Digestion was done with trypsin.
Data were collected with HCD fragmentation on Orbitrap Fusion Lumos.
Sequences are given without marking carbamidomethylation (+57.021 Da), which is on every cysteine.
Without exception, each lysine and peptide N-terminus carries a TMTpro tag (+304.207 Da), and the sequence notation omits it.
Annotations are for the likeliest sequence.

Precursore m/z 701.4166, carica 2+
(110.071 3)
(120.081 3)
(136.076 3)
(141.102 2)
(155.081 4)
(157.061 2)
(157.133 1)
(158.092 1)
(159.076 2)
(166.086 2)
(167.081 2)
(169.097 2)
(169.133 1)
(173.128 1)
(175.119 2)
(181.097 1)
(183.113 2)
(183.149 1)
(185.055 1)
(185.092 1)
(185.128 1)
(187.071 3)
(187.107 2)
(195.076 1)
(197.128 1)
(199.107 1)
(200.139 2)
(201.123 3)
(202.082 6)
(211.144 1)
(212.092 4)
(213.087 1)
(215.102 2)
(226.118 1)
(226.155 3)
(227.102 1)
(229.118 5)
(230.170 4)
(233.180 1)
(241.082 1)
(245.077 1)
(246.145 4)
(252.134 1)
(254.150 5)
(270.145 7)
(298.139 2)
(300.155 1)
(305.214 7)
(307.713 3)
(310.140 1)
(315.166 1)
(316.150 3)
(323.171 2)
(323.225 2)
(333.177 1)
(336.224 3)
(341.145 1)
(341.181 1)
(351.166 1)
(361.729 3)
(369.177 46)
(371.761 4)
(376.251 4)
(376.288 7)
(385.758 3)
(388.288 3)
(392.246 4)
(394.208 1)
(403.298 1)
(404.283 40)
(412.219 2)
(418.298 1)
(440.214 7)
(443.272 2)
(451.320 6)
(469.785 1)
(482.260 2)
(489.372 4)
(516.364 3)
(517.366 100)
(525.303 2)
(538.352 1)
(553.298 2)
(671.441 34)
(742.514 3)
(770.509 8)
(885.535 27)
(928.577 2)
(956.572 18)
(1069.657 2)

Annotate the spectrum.
246.145 is y2 +NI, 333.177 is y3 +S, 404.283 is b1 +V, 517.366 is b2 +L, 671.441 is b4 +PG, 770.509 is b5 +V, 885.535 is b6 +D, 956.572 is b7 +A, 1069.657 is b8 +L, 229.118 is y2-NH3, 315.166 is y3-H2O, 316.150 is y3-NH3, 376.288 is a1, 489.372 is a2, 742.514 is a5, 928.577 is a7, 155.081 is internal PG, 157.133 is internal AL-CO, 159.076 is internal DA-CO, 173.128 is internal LS-CO, 183.113 is internal LS-H2O, 183.149 is internal LP-CO, 185.128 is internal AL, 187.071 is internal DA, 187.107 is internal VD-CO, 201.123 is internal LS, 202.082 is internal SN, 211.144 is internal LP, 215.102 is internal VD, 254.150 is internal PGV, 300.155 is internal DAL, 369.177 is internal PGVD, 440.214 is internal PGVDA, 553.298 is internal PGVDAL, 305.214 is whole tag

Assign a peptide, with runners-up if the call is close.
VLPGVDALSNI - very high